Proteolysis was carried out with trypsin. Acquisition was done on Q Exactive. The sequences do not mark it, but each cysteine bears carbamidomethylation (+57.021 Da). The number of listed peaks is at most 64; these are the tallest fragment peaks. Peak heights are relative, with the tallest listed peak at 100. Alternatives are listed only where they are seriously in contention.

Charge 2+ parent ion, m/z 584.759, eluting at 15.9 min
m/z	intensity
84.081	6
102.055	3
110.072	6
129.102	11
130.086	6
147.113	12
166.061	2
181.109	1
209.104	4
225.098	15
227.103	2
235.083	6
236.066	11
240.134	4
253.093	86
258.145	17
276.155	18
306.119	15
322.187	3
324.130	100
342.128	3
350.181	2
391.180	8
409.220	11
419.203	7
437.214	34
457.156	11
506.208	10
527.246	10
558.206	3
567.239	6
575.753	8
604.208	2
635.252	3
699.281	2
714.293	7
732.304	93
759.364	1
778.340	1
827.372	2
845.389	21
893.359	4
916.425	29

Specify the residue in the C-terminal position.
K = lysine.

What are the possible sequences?
DHAIPEDDEK
Reliability: 99%
Lower-ranked matches: none close

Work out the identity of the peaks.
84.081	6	imm(K-NH3)
102.055	3	imm(E)
110.072	6	imm(H)
129.102	11	y1-H2O
130.086	6	y1-NH3
147.113	12	y1
166.061	2	n/a
181.109	1	int HA-CO
209.104	4	int HA
225.098	15	a2
227.103	2	int PE
235.083	6	b2-H2O
236.066	11	n/a
240.134	4	n/a
253.093	86	b2
258.145	17	y2-H2O
276.155	18	y2
306.119	15	b3-H2O
322.187	3	int HAI
324.130	100	b3
342.128	3	int PED
350.181	2	n/a
391.180	8	y3
409.220	11	a4
419.203	7	b4-H2O
437.214	34	b4
457.156	11	int PEDD
506.208	10	y4
527.246	10	y9^2
558.206	3	n/a
567.239	6	n/a
575.753	8	precursor-H2O^2
604.208	2	n/a
635.252	3	y5
699.281	2	n/a
714.293	7	y6-H2O
732.304	93	y6
759.364	1	n/a
778.340	1	b7
827.372	2	y7-H2O
845.389	21	y7
893.359	4	b8
916.425	29	y8